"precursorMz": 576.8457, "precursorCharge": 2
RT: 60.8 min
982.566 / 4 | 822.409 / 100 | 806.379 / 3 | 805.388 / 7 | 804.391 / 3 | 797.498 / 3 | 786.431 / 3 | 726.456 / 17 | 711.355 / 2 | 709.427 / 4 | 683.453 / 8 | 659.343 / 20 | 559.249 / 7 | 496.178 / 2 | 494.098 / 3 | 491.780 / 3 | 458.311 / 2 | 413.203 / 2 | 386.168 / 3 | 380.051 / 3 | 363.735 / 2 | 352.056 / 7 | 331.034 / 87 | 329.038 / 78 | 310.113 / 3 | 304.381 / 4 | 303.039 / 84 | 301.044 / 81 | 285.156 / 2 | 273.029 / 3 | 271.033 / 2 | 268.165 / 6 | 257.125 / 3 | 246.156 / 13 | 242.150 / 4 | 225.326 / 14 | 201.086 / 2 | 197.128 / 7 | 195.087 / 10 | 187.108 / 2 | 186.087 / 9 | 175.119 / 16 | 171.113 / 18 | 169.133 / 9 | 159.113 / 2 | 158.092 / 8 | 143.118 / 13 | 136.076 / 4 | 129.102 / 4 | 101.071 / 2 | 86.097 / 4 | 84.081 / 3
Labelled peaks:
175.119  y1+
458.311  y4+
726.456  y6+
363.735  y6++
797.498  y7+
171.113  b2+
242.150  b3+
158.092  y1-NH3+
143.118  a2+
86.097  L/I immonium
Best candidate: VAANAPK[Carbamyl]GILR
Reliability: 40%
Could also be: -
Observed mass: 1151.677 Da

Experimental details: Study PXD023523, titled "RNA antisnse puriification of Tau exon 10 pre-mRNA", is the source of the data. The sample was prepared from Homo sapiens. Proteolysis: trypsin. Instrument: Q Exactive HF (fragmentation by HCD).